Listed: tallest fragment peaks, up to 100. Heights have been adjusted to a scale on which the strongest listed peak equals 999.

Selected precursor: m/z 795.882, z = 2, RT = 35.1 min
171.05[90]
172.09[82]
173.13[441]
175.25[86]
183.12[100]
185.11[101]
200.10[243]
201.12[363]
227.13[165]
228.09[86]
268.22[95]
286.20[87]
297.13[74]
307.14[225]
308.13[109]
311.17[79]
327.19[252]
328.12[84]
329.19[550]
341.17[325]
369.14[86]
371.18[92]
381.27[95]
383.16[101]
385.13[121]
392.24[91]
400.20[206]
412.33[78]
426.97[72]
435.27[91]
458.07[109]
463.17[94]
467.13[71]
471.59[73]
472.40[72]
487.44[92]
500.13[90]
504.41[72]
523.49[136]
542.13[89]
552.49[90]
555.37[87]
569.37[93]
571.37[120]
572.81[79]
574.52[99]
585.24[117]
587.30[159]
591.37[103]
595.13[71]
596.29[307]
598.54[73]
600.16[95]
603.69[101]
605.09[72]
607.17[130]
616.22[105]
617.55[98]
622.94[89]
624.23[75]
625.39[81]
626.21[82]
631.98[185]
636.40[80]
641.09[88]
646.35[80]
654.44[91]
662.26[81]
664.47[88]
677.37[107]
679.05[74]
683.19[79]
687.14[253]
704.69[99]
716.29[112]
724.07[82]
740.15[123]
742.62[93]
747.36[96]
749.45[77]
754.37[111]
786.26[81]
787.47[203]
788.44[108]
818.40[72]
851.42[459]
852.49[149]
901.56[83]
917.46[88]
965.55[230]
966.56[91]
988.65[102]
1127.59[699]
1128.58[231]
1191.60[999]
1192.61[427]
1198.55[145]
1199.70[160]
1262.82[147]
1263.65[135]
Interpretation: TVQAPENPFGDM[Oxidation]LR
Chance of being right: 99%
Also possible: none
Mods: oxidation on M12
Explained intensity: 36%
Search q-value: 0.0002
Neutral mass: 1589.749 Da
Order taken from the database: T1-V2, P5-E6, G10-D11, M12-L13
Explained peaks: 173.13 (a2) | 175.25 (y1) | 183.12 (b2-H2O) | 201.12 (b2) | 311.17 (b3-H2O) | 329.19 (b3) | 383.16 (b4-NH3) | 400.20 (b4) | 435.27 (y3) | 596.29 (y10++) | 607.17 (y5) | 626.21 (b6) | 631.98 (y11++) | 754.37 (y6) | 851.42 (y7) | 852.49 (y7 isotope) | 965.55 (y8) | 966.56 (y8 isotope) | 1191.60 (y10) | 1192.61 (y10 isotope)

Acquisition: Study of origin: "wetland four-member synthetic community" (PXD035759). Conditions of this sample: organism: Ruminiclostridium cellulolyticum + Desulfovibrio vulgaris + Methanospirillum hungatei + Methanosaeta concilii; strain: H10 + Hildenborough + JF-1 + GP6; material: cells (quad-culture cell pellet); medium: modified VM medium with 10 g/L cellulose. The digestion used trypsin. The fragmentation method was HCD, and the measurements were made on LTQ Orbitrap Elite. Low-resolution MS/MS; allow 0.5 m/z on fragment masses.